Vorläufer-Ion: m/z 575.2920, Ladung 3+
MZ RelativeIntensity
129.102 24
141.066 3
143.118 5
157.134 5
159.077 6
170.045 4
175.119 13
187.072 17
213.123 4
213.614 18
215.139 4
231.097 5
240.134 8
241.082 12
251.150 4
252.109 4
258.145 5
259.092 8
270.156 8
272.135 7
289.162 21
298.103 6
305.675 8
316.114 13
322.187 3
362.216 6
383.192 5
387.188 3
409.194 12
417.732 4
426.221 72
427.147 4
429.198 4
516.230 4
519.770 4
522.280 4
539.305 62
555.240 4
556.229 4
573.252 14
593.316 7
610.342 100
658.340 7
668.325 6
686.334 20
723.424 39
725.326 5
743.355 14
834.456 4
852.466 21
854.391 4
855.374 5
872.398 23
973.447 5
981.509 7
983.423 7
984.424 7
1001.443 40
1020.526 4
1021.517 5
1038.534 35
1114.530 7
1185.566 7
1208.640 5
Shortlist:
1. KEEEGIGEELAIHNR: 99%
Mods: none
Chemical formula: C72H118N22O27
Calculated monoisotopic mass: 1722.8537 Da
Matched intensity: 92%
Backbone bonds with an ion: 13 of 14
Protein match: Craniofacial development protein 1 (CFDP1, Q9UEE9)
Order taken from the database: K1-E2
Fragment assignments: 159.077 [internal EG-CO], 175.119 [y1], 187.072 [internal EG], 213.614 [y3^2], 231.097 [internal EE-CO], 240.134 [b2-H2O], 241.082 [internal EE-H2O], 251.150 [internal IH], 252.109 [internal HN], 258.145 [b2], 259.092 [internal EE], 270.156 [y4^2], 272.135 [y2-NH3], 289.162 [y2], 298.103 [internal EEG-H2O], 305.675 [y5^2], 316.114 [internal EEG], 322.187 [internal AIH], 362.216 [y6^2], 387.188 [b3], 409.194 [y3-NH3], 417.732 [y7-H2O^2], 426.221 [y3], 429.198 [internal EEGI], 516.230 [b4], 519.770 [y9^2], 522.280 [y4-NH3], 539.305 [y4], 555.240 [b5-H2O], 556.229 [b5-NH3], 573.252 [b5], 593.316 [y5-NH3], 610.342 [y5], 658.340 [a6], 668.325 [b6-H2O], 686.334 [b6], 723.424 [y6], 743.355 [b7], 834.456 [y7-H2O], 852.466 [y7], 854.391 [b8-H2O], 855.374 [b8-NH3], 872.398 [b8], 973.447 [a9], 981.509 [y8], 983.423 [b9-H2O], 984.424 [b9-NH3], 1001.443 [b9], 1020.526 [y9-H2O], 1038.534 [y9], 1114.530 [b10], 1185.566 [b11], 1208.640 [y11]

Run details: Species of origin: Homo sapiens. The study characterizes post-translational modifications of mammalian Bcnt/Cfdp1 protein, which shows unusual mobility on SDS-PAGE and is acetylated in vitro by CREB-binding protein. Bcnt protein acetylated in vitro and Bcnt isolated from cells (in vivo) were digested with trypsin or Asp-N and analyzed by LC-MS/MS to map phosphorylation and acetylation sites. Bcnt protein (in vitro CBP-acetylated or purified from cells) digested with trypsin or Asp-N; LC-MS/MS on Q Exactive for phosphorylation and acetylation site mapping. The sample: method: trypsin digestion; ptm analysed: phosphorylation. Note that fragmentation was by HCD.